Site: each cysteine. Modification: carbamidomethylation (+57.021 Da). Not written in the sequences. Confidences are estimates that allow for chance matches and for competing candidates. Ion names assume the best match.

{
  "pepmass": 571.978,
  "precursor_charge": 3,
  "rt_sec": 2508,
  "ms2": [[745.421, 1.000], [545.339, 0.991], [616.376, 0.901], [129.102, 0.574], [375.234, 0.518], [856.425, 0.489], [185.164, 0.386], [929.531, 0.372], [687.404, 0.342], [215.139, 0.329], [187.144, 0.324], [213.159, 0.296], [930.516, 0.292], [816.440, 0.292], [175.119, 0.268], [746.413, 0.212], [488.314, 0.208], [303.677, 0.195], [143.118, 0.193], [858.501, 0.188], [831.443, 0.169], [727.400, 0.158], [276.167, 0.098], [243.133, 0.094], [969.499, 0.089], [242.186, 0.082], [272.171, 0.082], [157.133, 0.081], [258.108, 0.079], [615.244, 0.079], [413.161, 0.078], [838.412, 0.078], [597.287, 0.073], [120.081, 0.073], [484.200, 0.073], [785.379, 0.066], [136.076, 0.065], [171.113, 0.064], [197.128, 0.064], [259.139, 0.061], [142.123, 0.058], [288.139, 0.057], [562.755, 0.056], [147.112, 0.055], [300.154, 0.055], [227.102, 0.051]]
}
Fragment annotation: 143.12 = internal GI-28; 171.11 = internal GI; 175.12 = y1; 185.16 = internal IV-28; 213.16 = internal IV; 215.14 = internal IE-28; 227.10 = internal PE; 242.19 = b2; 243.13 = internal IE; 258.11 = internal GEA; 259.14 = y2-17; 276.17 = y2; 375.23 = y3; 484.20 = internal PEGEA; 488.31 = y4; 545.34 = y5; 597.29 = internal PEGEAI; 616.38 = y6; 727.40 = y7-18; 745.42 = y7; 785.38 = b7; 838.41 = b8-18; 856.43 = b8; 858.50 = y8; 929.53 = y9; 969.50 = b9
Shortlist: {"LKMPEGEAIEAGIVTR": "near certain, 98%"}
Formula: C74H128N20O24S; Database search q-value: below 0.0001; Order not shown by the fragments: L1-K2, M3-E7

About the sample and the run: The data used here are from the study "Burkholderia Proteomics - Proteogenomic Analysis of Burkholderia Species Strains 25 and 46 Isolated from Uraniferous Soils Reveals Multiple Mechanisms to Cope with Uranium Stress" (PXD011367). Sample source (organism): Burkholderia sp. H5.7(2011). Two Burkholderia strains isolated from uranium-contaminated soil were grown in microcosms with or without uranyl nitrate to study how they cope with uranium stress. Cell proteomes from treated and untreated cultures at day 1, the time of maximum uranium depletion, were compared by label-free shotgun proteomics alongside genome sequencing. Sample details: strain: SRS-46; genome: SAMN08567954; material: cells; treatment: untreated (no uranium); dose: 0 µM uranium; time: 1 day; medium: 4 M medium with 0.04% yeast extract. Protease for the digest: trypsin. Tandem mass spectra were obtained on Q Exactive.